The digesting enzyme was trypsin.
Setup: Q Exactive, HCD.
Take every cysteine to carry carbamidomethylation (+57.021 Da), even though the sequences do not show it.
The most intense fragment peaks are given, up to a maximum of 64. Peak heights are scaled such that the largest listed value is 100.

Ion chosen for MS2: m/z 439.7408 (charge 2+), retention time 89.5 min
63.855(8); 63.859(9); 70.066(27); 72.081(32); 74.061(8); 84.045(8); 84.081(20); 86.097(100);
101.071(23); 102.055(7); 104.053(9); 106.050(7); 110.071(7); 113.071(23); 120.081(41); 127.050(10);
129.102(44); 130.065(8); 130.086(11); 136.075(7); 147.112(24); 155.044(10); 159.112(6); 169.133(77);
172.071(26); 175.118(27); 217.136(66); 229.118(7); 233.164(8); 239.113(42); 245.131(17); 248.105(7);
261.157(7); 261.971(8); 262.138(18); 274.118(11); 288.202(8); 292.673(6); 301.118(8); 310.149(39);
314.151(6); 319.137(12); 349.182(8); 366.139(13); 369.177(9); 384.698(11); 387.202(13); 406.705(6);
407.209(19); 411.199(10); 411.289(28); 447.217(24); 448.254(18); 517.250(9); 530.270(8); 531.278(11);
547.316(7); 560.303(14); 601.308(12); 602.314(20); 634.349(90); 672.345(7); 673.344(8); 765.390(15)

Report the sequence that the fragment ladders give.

The uncharged mass of the precursor at m/z 439.7408 (2+) is 877.467 Da.

y series, read from the C-terminus, beginning at water plus a proton (19.018):
y1 175.118: +156.100 = R
y3 349.182: +174.064 = tentatively S + S
y4 448.254: +99.072 = V
y5 547.316: +99.062 = V
y6 634.349: +87.033 = S
y7 765.390: +131.041 = M
From the last y ion to the whole peptide (MH+): 113.08 = L/I

So far the sequence reads LMSVV{174.064}R, with masses in place of the unread parts. Each L may be isoleucine.

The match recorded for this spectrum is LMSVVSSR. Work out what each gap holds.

Gap 174.064 -> SS (174.064)
Its calculated mass is 877.469 Da, and the precursor gives 877.467.

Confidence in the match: 0.99
Matched peaks:
72.081 → Imm-V
86.097 → Imm-L/I
104.053 → Imm-M
175.118 → y1
217.136 → a2
245.131 → b2
314.151 → b3-H2O
349.182 → y3
448.254 → y4
547.316 → y5
634.349 → y6
765.390 → y7